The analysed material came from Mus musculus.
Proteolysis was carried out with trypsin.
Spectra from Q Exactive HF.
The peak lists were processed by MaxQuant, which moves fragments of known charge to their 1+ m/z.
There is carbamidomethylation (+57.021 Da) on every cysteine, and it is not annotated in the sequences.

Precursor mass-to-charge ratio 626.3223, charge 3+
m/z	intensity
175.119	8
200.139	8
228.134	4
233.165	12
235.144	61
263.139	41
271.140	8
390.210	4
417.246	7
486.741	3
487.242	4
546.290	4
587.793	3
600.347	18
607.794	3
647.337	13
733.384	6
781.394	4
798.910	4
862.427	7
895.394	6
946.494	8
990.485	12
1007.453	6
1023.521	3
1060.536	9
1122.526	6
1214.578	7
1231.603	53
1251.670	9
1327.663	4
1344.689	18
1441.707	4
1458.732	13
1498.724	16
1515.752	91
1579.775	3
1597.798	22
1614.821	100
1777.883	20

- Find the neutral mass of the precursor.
  The neutral mass is 1875.945 Da, from (m/z − 1.00728) × 3.

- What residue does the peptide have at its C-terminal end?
  The residue is arginine (R).

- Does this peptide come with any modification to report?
  None to report.

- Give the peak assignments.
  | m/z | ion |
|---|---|
| 175.119 | y_1 +R |
| 417.246 | y_3 +LE |
| 546.290 | y_4 +E |
| 647.337 | y_5 +T |
| 946.494 | y_8 +GNK |
| 1060.536 | y_9 +N |
| 587.793 | y_10++ +N |
| 1231.603 | y_11 +G |
| 1344.689 | y_12 +L |
| 1458.732 | y_13 +N |
| 1515.752 | y_14 +G |
| 1614.821 | y_15 +V |
| 1777.883 | y_16 +Y |
| 263.139 | b_2 +VY |
| 1214.578 | y_11-NH3 |
| 607.794 | y_11-NH3++ |
| 1327.663 | y_12-NH3 |
| 1441.707 | y_13-NH3 |
| 1498.724 | y_14-NH3 |
| 1597.798 | y_15-NH3 |
| 798.910 | y_15-H2O++ |
| 235.144 | a_2 |
| 200.139 | int(NL-CO) |
| 228.134 | int(NL) |
| 271.140 | int(VGN) |

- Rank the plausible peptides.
  VYVGNLGNNGNKTELER, very high

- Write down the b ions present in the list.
  b2.

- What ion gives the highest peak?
  The peak at m/z 1614.821 is assigned to y_15, which represents the last 15 residues (VGNLGNNGNKTELER), charge 1+.

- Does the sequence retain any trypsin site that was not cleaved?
  1, located after K12.